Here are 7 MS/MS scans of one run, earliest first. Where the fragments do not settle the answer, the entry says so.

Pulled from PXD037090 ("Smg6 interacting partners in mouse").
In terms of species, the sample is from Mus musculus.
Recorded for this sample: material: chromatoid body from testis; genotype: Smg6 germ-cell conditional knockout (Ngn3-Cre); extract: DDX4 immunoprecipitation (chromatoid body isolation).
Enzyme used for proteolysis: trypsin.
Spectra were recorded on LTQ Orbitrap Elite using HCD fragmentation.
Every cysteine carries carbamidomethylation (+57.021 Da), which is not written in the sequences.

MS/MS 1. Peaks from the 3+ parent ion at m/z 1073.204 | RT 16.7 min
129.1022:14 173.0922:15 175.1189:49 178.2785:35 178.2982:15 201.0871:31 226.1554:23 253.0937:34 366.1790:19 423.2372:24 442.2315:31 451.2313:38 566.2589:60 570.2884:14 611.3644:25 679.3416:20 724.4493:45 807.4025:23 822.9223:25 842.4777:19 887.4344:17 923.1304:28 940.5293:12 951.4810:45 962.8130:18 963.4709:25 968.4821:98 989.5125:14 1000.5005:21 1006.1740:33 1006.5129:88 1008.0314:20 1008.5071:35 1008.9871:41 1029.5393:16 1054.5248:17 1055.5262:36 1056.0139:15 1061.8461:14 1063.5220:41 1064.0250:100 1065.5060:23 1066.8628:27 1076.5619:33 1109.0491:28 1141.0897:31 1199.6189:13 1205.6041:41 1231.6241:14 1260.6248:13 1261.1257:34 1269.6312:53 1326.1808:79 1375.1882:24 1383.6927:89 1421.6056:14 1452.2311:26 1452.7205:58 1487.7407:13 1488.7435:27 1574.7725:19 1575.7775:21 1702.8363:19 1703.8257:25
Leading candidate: not identified
Neutral mass: 3216.590 Da
Some peaks fit a peptide that may have been co-isolated: KPTDGASSSNCVTDISHLVR, charge 2, m/z 1072.52; its peaks: 175.12 = y1; 226.16 = b2; 442.23 = b4; 570.29 = b6; 611.36 = y5; 724.45 = y6; 1199.62 = y10

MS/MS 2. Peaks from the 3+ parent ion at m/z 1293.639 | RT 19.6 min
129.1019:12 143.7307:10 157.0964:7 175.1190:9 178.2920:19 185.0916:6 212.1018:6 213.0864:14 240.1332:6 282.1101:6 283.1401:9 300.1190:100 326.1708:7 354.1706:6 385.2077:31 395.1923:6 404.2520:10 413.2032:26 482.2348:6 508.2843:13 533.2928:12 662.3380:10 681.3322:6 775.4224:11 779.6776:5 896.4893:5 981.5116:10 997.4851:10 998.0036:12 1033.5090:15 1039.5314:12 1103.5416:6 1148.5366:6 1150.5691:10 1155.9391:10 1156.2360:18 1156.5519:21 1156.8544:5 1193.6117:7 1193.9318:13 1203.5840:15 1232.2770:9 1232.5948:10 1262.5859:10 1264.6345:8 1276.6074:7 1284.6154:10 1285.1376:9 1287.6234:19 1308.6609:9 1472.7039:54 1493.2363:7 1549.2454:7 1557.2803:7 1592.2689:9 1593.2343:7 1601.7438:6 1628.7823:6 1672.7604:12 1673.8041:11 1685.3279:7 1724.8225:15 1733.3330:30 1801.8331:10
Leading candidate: unknown
Neutral mass: 3877.895 Da

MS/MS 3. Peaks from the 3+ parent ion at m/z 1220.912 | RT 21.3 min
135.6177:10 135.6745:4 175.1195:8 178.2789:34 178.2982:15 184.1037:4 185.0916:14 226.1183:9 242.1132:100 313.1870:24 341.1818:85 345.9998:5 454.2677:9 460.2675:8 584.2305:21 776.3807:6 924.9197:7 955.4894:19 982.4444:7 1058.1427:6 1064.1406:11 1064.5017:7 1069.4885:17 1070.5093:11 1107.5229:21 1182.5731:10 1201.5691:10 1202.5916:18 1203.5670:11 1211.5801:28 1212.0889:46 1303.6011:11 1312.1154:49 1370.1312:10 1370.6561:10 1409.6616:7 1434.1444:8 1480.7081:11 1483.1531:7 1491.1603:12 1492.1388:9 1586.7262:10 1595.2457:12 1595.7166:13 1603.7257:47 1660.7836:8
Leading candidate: none found
Neutral mass: 3659.714 Da

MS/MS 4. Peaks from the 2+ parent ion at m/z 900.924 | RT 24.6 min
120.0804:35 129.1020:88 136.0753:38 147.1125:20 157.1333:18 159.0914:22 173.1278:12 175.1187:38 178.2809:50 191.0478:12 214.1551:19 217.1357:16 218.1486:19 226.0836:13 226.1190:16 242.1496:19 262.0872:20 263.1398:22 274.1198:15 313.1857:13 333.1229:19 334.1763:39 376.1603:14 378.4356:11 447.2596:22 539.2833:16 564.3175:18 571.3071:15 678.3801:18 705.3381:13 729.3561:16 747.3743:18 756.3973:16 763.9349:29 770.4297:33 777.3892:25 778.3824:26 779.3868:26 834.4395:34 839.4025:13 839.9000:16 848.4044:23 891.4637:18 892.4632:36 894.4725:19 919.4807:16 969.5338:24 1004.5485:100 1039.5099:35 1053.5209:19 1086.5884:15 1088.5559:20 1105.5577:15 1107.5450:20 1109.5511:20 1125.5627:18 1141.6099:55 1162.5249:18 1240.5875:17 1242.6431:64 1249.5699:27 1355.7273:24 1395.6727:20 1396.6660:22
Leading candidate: unassigned
Neutral mass: 1799.833 Da

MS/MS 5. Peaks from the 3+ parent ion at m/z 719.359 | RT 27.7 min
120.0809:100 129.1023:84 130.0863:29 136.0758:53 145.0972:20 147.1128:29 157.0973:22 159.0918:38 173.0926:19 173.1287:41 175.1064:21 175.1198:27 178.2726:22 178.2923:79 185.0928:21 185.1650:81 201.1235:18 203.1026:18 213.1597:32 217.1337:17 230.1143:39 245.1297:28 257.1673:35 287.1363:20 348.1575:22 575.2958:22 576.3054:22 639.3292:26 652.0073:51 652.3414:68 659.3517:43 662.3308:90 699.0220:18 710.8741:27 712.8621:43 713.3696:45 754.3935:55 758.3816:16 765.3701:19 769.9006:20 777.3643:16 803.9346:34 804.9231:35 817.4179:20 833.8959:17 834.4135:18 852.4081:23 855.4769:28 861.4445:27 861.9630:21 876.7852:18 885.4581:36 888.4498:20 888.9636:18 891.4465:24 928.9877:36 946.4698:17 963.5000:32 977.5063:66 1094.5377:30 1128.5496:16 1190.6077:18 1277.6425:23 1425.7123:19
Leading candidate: no reliable match
Neutral mass: 2155.055 Da

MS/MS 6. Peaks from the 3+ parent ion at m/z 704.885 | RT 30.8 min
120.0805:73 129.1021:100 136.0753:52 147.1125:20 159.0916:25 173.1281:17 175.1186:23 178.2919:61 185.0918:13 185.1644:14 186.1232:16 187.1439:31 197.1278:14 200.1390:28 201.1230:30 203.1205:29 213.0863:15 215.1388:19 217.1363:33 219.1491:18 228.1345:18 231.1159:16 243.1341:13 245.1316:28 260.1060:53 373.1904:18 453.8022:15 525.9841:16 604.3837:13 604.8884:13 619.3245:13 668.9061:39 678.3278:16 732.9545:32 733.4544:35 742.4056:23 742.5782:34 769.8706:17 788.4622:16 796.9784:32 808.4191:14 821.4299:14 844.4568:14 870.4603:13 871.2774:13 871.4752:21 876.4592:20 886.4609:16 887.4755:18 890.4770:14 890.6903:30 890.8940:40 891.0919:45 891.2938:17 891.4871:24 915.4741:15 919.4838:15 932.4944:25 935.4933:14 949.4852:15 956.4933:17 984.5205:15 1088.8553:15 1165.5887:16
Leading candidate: none found
Neutral mass: 2111.633 Da

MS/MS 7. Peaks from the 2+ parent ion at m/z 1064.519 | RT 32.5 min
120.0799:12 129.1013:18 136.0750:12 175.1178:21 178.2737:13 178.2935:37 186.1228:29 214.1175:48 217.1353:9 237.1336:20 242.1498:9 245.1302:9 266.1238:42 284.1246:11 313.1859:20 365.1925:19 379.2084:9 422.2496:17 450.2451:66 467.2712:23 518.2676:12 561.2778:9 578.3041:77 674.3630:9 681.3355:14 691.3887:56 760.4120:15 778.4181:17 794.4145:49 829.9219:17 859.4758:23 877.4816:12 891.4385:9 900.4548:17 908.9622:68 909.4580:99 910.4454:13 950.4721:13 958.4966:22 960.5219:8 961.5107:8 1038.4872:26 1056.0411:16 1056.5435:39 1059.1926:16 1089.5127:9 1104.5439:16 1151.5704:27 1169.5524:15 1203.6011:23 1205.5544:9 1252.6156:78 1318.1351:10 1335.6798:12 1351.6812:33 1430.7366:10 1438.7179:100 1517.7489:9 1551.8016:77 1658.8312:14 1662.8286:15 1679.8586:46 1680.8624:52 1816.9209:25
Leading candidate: not identified
Neutral mass: 2127.023 Da